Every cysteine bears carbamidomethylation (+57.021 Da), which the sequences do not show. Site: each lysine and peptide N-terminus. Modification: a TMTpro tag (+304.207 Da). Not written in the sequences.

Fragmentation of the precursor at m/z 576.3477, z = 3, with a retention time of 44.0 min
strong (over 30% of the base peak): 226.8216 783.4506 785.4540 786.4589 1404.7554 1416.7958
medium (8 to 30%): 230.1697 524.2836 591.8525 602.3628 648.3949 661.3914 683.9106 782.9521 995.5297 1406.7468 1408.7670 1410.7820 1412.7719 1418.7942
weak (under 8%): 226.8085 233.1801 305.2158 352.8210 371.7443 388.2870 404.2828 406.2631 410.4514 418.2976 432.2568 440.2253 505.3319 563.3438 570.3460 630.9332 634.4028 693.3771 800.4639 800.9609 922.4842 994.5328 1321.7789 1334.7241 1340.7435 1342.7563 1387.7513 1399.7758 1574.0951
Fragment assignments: y4 (432.2568); y6 +GI (602.3628); y10 (1321.7789); y10++ (661.3914); b1 +T (406.2631); b4 +SAE (693.3771); b5++ +K (563.3438); b6++ +G (591.8525); b7++ +I (648.3949); b8++ +A (683.9106); precursor-H2O+++ (570.3460); tag ion (305.2158)
Rank 1: TSAEKGIASVR
Probability: 90%
Close rivals: none in contention
Theoretical neutral mass: 1726.0234 Da; Explained intensity: 14%; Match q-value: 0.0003; Order not shown by the fragments: S2-E4, S9-R11

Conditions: Protein digestion was performed with trypsin. The instrument was Orbitrap Fusion Lumos.